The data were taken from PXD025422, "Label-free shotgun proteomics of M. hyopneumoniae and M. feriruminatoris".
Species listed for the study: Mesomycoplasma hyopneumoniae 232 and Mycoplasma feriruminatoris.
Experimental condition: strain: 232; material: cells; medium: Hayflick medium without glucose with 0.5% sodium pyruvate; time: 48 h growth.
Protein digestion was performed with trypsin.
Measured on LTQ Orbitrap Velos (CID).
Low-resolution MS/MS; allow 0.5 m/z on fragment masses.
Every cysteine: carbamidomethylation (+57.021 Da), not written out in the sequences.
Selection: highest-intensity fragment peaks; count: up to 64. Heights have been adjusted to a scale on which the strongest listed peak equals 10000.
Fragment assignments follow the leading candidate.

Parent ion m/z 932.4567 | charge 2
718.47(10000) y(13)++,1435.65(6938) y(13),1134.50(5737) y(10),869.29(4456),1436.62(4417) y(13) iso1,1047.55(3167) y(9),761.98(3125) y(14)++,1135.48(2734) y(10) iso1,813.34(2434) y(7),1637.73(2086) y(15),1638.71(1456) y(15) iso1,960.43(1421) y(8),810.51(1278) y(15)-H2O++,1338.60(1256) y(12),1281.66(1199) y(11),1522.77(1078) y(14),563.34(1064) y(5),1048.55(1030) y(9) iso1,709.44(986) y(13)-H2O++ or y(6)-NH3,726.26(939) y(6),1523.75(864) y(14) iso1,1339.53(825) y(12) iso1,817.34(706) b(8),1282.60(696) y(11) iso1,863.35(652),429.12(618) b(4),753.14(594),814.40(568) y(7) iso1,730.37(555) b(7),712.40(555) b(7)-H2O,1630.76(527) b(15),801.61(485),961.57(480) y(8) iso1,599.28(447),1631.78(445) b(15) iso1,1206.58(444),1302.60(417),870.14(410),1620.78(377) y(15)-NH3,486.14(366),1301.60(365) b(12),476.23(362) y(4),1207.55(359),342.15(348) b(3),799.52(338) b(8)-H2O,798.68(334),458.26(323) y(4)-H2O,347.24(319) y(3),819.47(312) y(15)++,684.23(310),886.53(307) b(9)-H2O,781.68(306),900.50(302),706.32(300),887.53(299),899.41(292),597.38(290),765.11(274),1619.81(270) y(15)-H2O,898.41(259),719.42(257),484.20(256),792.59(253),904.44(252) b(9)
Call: IIDSPGFSSFSYSEISK 0.99
Chemical formula: C85H126N18O29; Intensity explained: 84%; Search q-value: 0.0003; Species: Mesomycoplasma hyopneumoniae